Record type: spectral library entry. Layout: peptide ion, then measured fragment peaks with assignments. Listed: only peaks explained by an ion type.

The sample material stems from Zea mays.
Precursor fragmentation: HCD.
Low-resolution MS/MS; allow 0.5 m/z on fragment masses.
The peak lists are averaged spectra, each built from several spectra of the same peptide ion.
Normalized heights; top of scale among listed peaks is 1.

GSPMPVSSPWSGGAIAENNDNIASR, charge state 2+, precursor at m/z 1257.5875
428.3, 1.00 y4-H2O | 1771.9, 1.00 y17 | 1071.9, 0.89 y21++
1773.0, 0.88 y17 iso1 | 1401.8, 0.59 y14 | 1032.6, 0.54 y9
1103.6, 0.52 y10 | 560.4, 0.42 y5 | 1402.8, 0.41 y14 iso1
1488.9, 0.39 y15 | 886.7, 0.38 y17++ | 1186.0, 0.31 y23++
903.6, 0.30 y8 | 1104.6, 0.29 y10 iso1 | 1489.8, 0.27 y15 iso1
242.2, 0.26 b3 | 333.2, 0.26 y3 | 1945.9, 0.26 y19
930.1, 0.26 y18++ | 1946.8, 0.19 y19 iso1 | 1344.8, 0.19 y13
1287.8, 0.19 y12 | 1033.6, 0.18 y9 iso1 | 904.5, 0.18 y8 iso1
675.5, 0.18 y6 | 1288.8, 0.17 y12 iso1 | 1216.7, 0.17 y11
175.2, 0.17 y1 | 543.4, 0.17 y5-NH3 | 373.2, 0.16 b4
1217.7, 0.15 y11 iso1 | 656.3, 0.14 b7 | 725.5, 0.14 b8-H2O
569.3, 0.14 b6
Match confidence: high

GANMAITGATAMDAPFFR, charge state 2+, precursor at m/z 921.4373
1284.7, 1.00 y12 | 637.4, 0.93 y5 | 1183.7, 0.61 y11
1285.7, 0.51 y12 iso1 | 1397.8, 0.40 y13 | 1055.6, 0.31 y9
566.4, 0.29 y4 | 1184.6, 0.27 y11 iso1 | 1398.8, 0.23 y13 iso1
428.2, 0.21 b5-NH3 | 954.5, 0.20 y8 | 1126.6, 0.20 y10
243.1, 0.20 b3 | 1468.8, 0.19 y14 | 638.4, 0.19 y5 iso1
445.2, 0.19 b5 | 883.5, 0.14 y7 | 1056.6, 0.13 y9 iso1
752.5, 0.12 y6 | 175.1, 0.11 y1 | 549.4, 0.10 y4-NH3
374.2, 0.10 b4 | 1266.7, 0.10 y12-H2O | 1127.6, 0.09 y10 iso1
1469.8, 0.09 y14 iso1 | 541.3, 0.09 b6-NH3 | 558.3, 0.08 b6
567.4, 0.08 y4 iso1 | 357.2, 0.08 b4-NH3 | 955.5, 0.06 y8 iso1
427.3, 0.06 b5-H2O | 884.5, 0.05 y7 iso1 | 417.3, 0.05 a5
659.4, 0.04 b7 | 540.4, 0.04 b6-H2O | 642.4, 0.04 b7-NH3
215.2, 0.04 a3 | 528.4, 0.04 y9++ | 1379.7, 0.04 y13-H2O
446.2, 0.04 b5 iso1 | 1165.6, 0.03 y11-H2O | 429.3, 0.03 b5-NH3 iso1
356.2, 0.03 b4-H2O | 550.2, 0.03 y4-NH3 iso1 | 559.4, 0.03 b6 iso1
305.2, 0.03 y2-NH3 | 641.4, 0.03 b7-H2O
Match confidence: high